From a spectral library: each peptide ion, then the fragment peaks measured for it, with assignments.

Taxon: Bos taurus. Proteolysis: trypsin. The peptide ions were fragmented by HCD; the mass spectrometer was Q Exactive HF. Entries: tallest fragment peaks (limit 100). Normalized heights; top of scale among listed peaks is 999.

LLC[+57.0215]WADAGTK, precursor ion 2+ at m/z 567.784
110.071 390
119.081 61
120.081 257
129.102 259 "y1-H2O"
130.086 134 "y1-NH3"
133.043 268 "immonium C(cam)"
133.060 69
136.076 161
147.113 357 "y1"
155.081 139
159.092 205 "immonium W"
173.091 61
173.128 76
175.119 262
183.149 80
187.071 83
187.107 105
197.129 75
199.180 999 "a2"
201.124 78
215.140 95
217.135 77
227.175 194 "b2"
227.492 71
230.115 114 "int AGT"
233.127 103
244.092 149 "int DAG"
246.129 65 "y5++"
253.094 103
258.154 66
272.172 72
274.122 74
283.140 98
285.135 74
288.203 299
290.146 85
291.168 96
301.113 90
305.183 146 "y3"
310.177 103
319.121 280
331.185 63
339.696 87
347.118 118
364.232 89
366.171 61 "y7-NH3++"
376.219 393 "y4"
381.149 74
387.206 129 "b3"
407.226 249
418.152 87 "int C[+57.0215]WA"
437.218 62
440.727 61
445.696 76 "y8-H2O++"
454.276 135
454.703 102 "y8++"
464.249 383
479.260 119
491.246 240 "y5"
493.266 95
493.772 115
494.242 68
496.284 86
521.272 61
533.178 76 "int C[+57.0215]WAD"
544.274 64 "y6-H2O"
562.282 613 "y6"
589.309 102
590.310 107
607.318 202
611.317 388
650.327 64
664.336 76
686.364 62
694.341 100
702.386 67
703.394 72
706.390 96
721.377 166
722.353 268
735.425 68
739.374 94
748.360 611 "y7"
763.409 335
786.418 107
787.415 117
809.375 104
840.424 343
848.444 99
852.357 107
862.480 83
878.456 84
887.475 85
888.476 220
890.400 87
891.367 71 "y8-NH3"
908.391 737 "y8"
986.530 82
996.515 70
1021.477 156 "y9"
Conf.: confident, 99%

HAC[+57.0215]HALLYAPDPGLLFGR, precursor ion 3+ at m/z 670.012
110.072 147 "immonium H"
120.081 394 "immonium F"
129.101 91
130.086 60
136.076 241 "immonium Y"
147.113 162
155.082 57 "int PG"
157.133 96 "int AL-CO"
159.076 42
159.092 87
169.133 46
171.113 57 "int GL"
173.092 50
173.129 53
175.120 168 "y1"
185.092 113 "int PD-CO"
185.129 59 "int AL"
185.165 71
187.145 65
191.118 123
197.129 48
199.182 51
201.088 88
201.124 49
213.086 182 "int PD"
219.114 100
219.149 111
227.501 56
233.166 205 "int LF-CO"
246.183 57
247.146 119
249.126 42
249.162 44
251.104 49
253.603 69 "b4++"
259.094 58
261.161 108 "int LF"
268.166 57 "int PGL"
272.172 99
277.119 45
279.099 47
284.125 53 "int APD"
289.120 346 "b5++"
330.129 50
331.662 80
345.661 324 "b6++"
380.231 146 "y7++"
388.204 81
402.203 271 "b7++"
469.739 49
483.739 49 "b8++"
484.233 43
486.267 64 "y9++"
492.296 44 "y4"
506.194 62 "b4"
577.231 112 "b5"
614.299 64
620.353 76
652.313 48
667.388 70
678.359 45
690.312 212 "b6"
691.324 74
749.399 120
759.450 999 "y7"
761.447 104
780.408 73
803.401 176 "b7"
810.406 63
823.481 210
838.922 50
849.448 48
874.478 79 "y8"
878.432 112
881.445 76
895.461 55
913.412 80
922.546 106
931.422 91
948.465 53 "b8-H2O"
949.471 169
951.509 48
966.483 65
971.532 297 "y9"
979.560 119
994.531 77
1009.516 50
1037.506 73 "b9"
1038.496 60
1042.567 79 "y10"
1051.600 69
1065.603 79
1078.515 209
1092.629 126
1093.621 173
1164.677 47
1180.639 52
1192.663 50
1225.581 55
1251.654 42
Conf.: confident, 99%

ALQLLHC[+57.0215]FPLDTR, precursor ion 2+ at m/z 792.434
110.072 430 "immonium H"
120.081 318 "immonium F"
129.101 177
136.075 89
147.112 177
157.133 196 "a2"
159.091 145
169.097 132
169.133 182
171.113 183
175.120 378 "y1"
185.093 98
185.129 167 "b2"
187.145 108
191.118 85
197.130 226
199.109 94
200.140 104
201.124 79
214.157 80
215.141 176
216.100 93
226.121 242
226.156 121
227.499 100
228.137 156
230.116 178
242.152 128
254.150 82
272.171 79
276.168 999 "y2"
277.166 84
297.155 105
311.172 96
313.188 501 "b3"
325.185 85
342.128 122
342.177 80
358.172 173
387.168 85
396.225 98
426.271 250 "b4"
435.266 101
500.261 87
523.252 184 "y8++"
523.745 92
539.349 76 "b5"
557.293 211
601.328 190 "y5"
605.359 82
635.349 92
656.857 90
676.411 100 "b6"
683.344 85
691.856 122 "y11-NH3++"
734.424 124
748.400 202 "y6"
752.449 88
770.350 137
774.383 80
782.857 76
783.375 180
813.457 757
816.439 100
817.424 81
836.457 101 "b7"
839.479 84
840.474 100
869.458 94
880.435 123
887.465 119
908.423 562 "y7"
909.445 188
910.493 107
911.509 183
926.530 306
946.518 303
967.455 81
995.537 125
998.505 213
1013.562 94
1024.577 124
1045.488 926 "y8"
1070.490 91
1093.642 118
1112.572 137
1113.569 197
1114.599 209
1154.567 89
1158.574 351 "y9"
1215.660 138
1271.645 178 "y10"
1272.669 86
1280.638 108
1281.676 117
1308.663 126 "b11"
1312.707 276
1313.729 103
1399.675 101
1400.698 85
Conf.: fairly confident, 90%